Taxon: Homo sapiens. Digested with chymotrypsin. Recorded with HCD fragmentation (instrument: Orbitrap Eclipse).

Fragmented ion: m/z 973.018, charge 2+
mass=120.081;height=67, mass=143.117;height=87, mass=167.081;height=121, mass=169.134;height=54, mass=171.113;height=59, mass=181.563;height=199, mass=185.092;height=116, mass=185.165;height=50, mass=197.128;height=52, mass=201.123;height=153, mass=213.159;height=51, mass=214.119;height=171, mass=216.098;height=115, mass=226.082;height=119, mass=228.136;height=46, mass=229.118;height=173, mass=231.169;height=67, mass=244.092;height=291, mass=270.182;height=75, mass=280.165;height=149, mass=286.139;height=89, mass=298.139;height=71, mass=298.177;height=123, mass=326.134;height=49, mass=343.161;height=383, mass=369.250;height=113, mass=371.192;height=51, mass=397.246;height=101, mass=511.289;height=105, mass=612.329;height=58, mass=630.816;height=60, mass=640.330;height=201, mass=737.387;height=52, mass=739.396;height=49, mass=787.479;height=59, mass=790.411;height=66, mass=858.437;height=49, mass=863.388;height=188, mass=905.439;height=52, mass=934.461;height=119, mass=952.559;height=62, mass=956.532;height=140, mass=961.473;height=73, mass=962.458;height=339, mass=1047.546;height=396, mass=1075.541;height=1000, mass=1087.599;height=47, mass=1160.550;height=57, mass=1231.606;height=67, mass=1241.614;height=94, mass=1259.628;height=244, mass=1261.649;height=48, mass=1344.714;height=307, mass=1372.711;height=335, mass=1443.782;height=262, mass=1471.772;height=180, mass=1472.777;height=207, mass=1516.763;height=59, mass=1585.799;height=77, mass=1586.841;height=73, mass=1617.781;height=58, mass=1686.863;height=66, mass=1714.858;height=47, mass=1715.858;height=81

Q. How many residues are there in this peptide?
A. The peptide has 17 residues.

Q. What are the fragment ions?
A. 143.117 (a2), 171.113 (b2), 213.159 (y2-H2O), 231.169 (y2), 280.165 (LPS-H2O internal), 286.139 (b3), 298.177 (LPS internal), 343.161 (VNE internal), 397.246 (VLPS internal), 511.289 (PSIVN internal), 640.330 (PSIVNE internal), 863.388 (b7), 934.461 (a8), 962.458 (b8), 1047.546 (a9), 1075.541 (b9), 1241.614 (b11-H2O), 1259.628 (b11), 1344.714 (a12), 1372.711 (b12), 1443.782 (a13), 1471.772 (b13), 1472.777 (b13 M+1), 1686.863 (a15), 1714.858 (b15), 1715.858 (b15 M+1)

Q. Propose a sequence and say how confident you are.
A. GLDYEERVLPSIVNEVL, probability 0.99